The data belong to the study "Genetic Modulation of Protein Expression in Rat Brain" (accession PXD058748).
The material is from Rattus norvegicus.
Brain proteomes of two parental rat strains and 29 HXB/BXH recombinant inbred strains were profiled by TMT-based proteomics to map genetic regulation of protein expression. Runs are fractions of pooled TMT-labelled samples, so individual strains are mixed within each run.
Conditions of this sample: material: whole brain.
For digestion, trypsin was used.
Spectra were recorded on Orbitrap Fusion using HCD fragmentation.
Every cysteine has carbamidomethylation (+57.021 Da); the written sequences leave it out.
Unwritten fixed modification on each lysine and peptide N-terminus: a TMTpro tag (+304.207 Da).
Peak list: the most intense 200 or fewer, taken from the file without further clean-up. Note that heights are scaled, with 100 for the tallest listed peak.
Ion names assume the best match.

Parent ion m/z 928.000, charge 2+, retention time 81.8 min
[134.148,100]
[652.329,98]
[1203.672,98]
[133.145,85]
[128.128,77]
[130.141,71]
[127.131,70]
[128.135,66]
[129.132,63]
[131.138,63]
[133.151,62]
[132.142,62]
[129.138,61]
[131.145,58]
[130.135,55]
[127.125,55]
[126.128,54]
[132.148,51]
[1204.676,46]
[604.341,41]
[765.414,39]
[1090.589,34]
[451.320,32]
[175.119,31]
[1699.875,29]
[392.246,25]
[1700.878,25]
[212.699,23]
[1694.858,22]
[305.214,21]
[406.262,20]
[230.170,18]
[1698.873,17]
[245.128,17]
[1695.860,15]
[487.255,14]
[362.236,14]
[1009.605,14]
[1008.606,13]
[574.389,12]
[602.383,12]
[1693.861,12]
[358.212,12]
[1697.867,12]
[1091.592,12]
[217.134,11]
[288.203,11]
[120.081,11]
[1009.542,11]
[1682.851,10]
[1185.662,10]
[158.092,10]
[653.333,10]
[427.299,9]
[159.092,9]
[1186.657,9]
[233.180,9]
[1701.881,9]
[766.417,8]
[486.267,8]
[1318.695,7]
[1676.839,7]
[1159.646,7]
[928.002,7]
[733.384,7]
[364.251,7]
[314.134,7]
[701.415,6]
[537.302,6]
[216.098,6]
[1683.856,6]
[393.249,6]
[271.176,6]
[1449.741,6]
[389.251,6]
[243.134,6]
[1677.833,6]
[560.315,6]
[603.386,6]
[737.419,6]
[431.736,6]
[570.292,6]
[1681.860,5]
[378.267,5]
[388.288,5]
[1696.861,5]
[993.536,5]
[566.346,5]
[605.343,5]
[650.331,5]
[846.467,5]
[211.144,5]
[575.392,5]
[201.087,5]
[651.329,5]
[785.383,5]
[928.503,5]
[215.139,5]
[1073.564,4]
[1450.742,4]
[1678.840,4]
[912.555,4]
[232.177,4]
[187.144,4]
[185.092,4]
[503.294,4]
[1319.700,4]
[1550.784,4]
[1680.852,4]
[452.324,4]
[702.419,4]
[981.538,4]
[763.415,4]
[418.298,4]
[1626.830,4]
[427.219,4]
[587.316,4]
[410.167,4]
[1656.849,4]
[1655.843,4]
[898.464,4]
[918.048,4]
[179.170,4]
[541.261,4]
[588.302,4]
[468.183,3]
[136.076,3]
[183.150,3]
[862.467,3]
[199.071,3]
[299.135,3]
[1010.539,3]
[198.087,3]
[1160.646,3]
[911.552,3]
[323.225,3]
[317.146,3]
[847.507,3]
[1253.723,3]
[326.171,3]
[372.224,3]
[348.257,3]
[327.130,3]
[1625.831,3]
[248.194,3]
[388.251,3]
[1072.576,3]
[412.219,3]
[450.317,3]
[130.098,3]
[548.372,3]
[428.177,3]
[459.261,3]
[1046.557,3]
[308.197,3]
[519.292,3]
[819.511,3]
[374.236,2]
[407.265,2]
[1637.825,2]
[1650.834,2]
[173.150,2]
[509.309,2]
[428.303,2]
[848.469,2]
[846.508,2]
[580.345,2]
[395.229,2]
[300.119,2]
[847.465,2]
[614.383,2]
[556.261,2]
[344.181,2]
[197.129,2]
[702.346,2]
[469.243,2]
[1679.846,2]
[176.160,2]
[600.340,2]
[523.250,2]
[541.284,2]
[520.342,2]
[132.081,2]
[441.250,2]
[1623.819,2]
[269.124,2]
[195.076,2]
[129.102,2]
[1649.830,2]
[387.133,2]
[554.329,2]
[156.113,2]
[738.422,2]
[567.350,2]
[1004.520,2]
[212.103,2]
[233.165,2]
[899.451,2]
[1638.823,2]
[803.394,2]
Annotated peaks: y1 175.119, y2 288.203, y3 389.251, y4 503.294, y5 604.341, y6 733.384, y7 846.467, y8 993.536, y9 1090.589, y10 1203.672, y11 1318.695, y12 1449.741, b1 406.262, b2 537.302, b3 652.329, b4 765.414, b5 862.467, b6 1009.542, y1-NH3 158.092, y2-NH3 271.176, y3-NH3 372.224, y4-NH3 486.267, y5-NH3 587.316, y9-H2O 1072.576, y9-NH3 1073.564, y10-H2O 1185.662, b2-H2O 519.292, b11-NH3 1550.784, a1 378.267, a2 509.309, a4 737.419, a6 981.538, parent++ 928.002, int. LP-CO 183.150, int. TL-CO 187.144, int. TL-H2O 197.129, int. TN-H2O 198.087, int. LP 211.144, int. TL 215.139, int. TN 216.098, int. PF-CO 217.134, int. LE 243.134, int. PF 245.128, int. TNT-H2O 299.135, int. TNT 317.146, int. DLP 326.171, int. LET 344.181, int. LPF 358.212, int. PFLE 487.255, int. PFLET 588.302, int. PFLETN 702.346, imm(F) 120.081, intact tag 305.214, reporter ion 126.128, reporter ion 127.125, reporter ion 127.131, reporter ion 128.128, reporter ion 128.135, reporter ion 129.132, reporter ion 129.138, reporter ion 130.135, reporter ion 130.141, reporter ion 131.138, reporter ion 131.145, reporter ion 132.142, reporter ion 132.148, reporter ion 133.145, reporter ion 133.151, reporter ion 134.148, b1 iso1 407.265, y5 iso1 605.343, b3 iso1 653.333, a4 iso1 738.422, b4 iso1 766.417, y7 iso1 847.465, y7 iso2 848.469, parent++ iso1 928.503, b6 iso1 1010.539, y9 iso1 1091.592, y10-H2O iso1 1186.657, y10 iso1 1204.676, y11 iso1 1319.700, y12 iso1 1450.742
Putative IDs: {"TMDLPFLETNTLR": "99%"}
Modifications: only the fixed ones | Monoisotopic mass: 1853.9882 Da | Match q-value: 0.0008 | Taxon: Rattus norvegicus | Measured neutral mass: 1853.985 Da | Order taken from the database: none